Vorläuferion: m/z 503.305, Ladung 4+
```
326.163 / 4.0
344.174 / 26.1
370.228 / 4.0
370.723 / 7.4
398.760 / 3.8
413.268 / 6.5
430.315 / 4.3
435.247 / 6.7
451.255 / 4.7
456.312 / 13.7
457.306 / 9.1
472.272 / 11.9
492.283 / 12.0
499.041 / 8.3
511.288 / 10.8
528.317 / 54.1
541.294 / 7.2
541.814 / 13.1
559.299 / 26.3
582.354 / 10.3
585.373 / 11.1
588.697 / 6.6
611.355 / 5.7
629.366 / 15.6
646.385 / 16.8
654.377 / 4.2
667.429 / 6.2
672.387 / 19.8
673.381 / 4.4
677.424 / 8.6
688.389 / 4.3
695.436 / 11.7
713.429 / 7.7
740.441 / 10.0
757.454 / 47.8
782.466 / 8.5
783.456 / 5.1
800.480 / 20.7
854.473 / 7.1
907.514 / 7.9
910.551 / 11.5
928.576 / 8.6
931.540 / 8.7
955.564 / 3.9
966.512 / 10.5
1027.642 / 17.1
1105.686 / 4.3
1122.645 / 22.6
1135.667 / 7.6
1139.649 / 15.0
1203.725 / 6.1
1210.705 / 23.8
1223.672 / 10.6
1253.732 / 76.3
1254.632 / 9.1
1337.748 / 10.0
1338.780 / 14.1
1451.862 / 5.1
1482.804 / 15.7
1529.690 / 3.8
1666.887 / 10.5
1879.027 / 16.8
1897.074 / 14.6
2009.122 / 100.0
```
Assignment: KRKDTKPEVKKLSKPDL
Confidence: secure
Formula: C89H160N26O26
Calculated mass: 2009.1997 Da
Intensity explained: 62%
Backbone bonds with an ion: 11 of 16
Precursor neutral mass: 2009.191 Da
Stretches of unproven order: K1-D4, P7-E8, D16-L17
Ion assignments:
mz,ion
326.16,y3-H2O
344.17,y3
370.23,b6-H2O^2
370.72,b6-NH3^2
457.31,int KKLS
472.27,y4
492.28,b8^2
499.04,parent-NH3^4
511.29,b4-NH3
528.32,b4
541.29,y5-H2O
541.81,b9^2
559.30,y5
582.35,int PEVKK
588.70,b15^3
611.36,b5-H2O
629.37,b5
654.38,y6-H2O
672.39,y6
673.38,y6 13C
695.44,int PEVKKL
740.44,b6-NH3
757.45,b6
782.47,y7-H2O
783.46,y7-NH3
800.48,y7
854.47,y15-H2O^2
910.55,y8-H2O
928.58,y8
931.54,b16-NH3^2
966.51,b8-NH3
1027.64,y9
1139.65,y10-NH3
1210.71,b10
1253.73,y11
1338.78,b11
1451.86,b12

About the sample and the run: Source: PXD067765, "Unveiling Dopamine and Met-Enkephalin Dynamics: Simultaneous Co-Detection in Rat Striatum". This sample is of Rattus norvegicus origin. Fast-scan cyclic voltammetry at carbon microelectrodes was used to co-detect dopamine and met-enkephalin release in rat striatal slices under electrical stimulation of varying parameters. Peptides released from slices were captured on C18 microbeads and analysed by mass spectrometry to validate the enkephalin signals. Protease digestion: not performed. Instrument = timsTOF Pro 2.